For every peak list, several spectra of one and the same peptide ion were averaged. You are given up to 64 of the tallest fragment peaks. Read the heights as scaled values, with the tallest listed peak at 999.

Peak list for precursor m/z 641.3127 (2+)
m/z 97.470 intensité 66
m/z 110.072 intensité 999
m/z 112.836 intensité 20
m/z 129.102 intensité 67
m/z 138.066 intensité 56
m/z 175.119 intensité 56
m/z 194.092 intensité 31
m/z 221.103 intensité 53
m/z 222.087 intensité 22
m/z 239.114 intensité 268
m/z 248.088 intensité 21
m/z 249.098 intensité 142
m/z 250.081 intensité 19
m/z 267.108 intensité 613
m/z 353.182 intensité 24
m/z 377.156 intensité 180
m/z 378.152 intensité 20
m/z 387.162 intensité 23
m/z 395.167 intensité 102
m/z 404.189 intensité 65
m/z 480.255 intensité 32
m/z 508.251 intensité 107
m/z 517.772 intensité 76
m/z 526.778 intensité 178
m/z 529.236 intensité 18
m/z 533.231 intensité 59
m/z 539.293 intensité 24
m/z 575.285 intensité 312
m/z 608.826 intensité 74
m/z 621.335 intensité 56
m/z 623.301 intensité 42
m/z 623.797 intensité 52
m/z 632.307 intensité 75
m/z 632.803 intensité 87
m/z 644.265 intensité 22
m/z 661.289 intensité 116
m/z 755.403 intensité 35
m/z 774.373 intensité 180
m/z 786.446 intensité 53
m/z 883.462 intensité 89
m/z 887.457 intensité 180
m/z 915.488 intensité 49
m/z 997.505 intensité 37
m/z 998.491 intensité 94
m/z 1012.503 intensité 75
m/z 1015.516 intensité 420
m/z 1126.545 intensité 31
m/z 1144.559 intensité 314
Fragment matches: [(248.088, "y3"), (404.189, "y4"), (533.231, "y5"), (661.289, "y6"), (774.373, "y7"), (887.457, "y8"), (1015.516, "y9"), (1144.559, "y10"), (267.108, "b2"), (395.167, "b3"), (508.251, "b4"), (621.335, "b5"), (517.772, "b8^2"), (575.285, "b9^2"), (387.162, "y4-NH3"), (644.265, "y6-NH3"), (997.505, "y9-H2O"), (998.491, "y9-NH3"), (1126.545, "y10-H2O"), (249.098, "b2-H2O"), (377.156, "b3-H2O"), (239.114, "a2"), (480.255, "a4"), (632.307, "prec-H2O^2"), (632.803, "prec-NH3^2"), (529.236, "internal-QERN(deam)"), (110.072, "H immonium")]
ID: HEQLLQERN(deam)GG
Estimated confidence: confident, 99%
Other contenders: none found
Modifications: deamidation on N9 | Chemical formula: C52H84N18O20 | Matched intensity: 81% | Bonds covered: 9 of 10 | Source protein: Glycerol-3-phosphate transporter (glpT, P08194)

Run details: Sample organism: Escherichia coli. Note that fragmentation was by HCD.